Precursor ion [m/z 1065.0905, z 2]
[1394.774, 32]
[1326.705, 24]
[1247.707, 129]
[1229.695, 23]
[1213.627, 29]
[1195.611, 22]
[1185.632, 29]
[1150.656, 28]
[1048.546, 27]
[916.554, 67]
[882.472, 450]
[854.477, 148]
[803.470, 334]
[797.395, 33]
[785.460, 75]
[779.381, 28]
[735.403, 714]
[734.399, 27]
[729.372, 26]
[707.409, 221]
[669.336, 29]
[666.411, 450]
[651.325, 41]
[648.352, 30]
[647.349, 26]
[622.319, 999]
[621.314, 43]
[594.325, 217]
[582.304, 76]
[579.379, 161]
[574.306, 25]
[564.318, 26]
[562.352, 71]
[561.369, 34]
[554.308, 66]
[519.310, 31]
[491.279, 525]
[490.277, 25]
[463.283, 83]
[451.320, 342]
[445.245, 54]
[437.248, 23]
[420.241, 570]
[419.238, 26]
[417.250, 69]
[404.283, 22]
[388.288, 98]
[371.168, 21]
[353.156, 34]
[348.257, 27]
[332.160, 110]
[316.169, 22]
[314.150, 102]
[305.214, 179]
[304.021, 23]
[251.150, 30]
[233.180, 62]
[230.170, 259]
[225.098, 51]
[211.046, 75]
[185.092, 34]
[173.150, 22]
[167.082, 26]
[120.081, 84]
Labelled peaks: 451.320 y1 +K[TMTpro], 579.379 y2 +Q, 666.411 y3 +S, 803.470 y4 +H, 916.554 y5 +I, 1150.656 y7 +SF, 1247.707 y8 +P, 1394.774 y9 +F, 420.241 b1 +[TMTpro]-D, 491.279 b2 +A, 622.319 b3 +M, 735.403 b4 +L, 882.472 b5 +F, 1213.627 b8 +PSF, 1326.705 b9 +I, 561.369 y2-H2O, 562.352 y2-NH3, 785.460 y4-H2O, 1229.695 y8-H2O, 1048.546 b7-H2O, 1195.611 b8-H2O, 463.283 a2, 594.325 a3, 707.409 a4, 854.477 a5, 1185.632 a8, 167.082 PS-H2O internal, 185.092 PS internal, 225.098 HS internal, 251.150 IH internal, 314.150 FPS-H2O internal, 316.169 AML internal, 332.160 FPS internal, 353.156 HSQ internal, 445.245 LFPS internal, 582.304 PSFIH internal, 669.336 PSFIHS internal, 120.081 imm. F, 305.214 cleaved tag
Shortlist:
1. [TMTpro]-DAMLFPSFIHSQK[TMTpro] [99%]
Formula: C86[13C]14H155N19[15N]4O25S
Mass error: +1.3 ppm
Intensity explained: 85%
Bond coverage: 11 of 12
Source protein: Catalase (Cat, P04762)
Location: 157-169
Taxon: Rattus norvegicus
Order taken from the database: S7-F8

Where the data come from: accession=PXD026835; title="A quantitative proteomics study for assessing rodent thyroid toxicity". The sample was taken from Rattus norvegicus. For digestion, trypsin was used. Fragmentation was carried out by HCD, with Q Exactive HF as the instrument.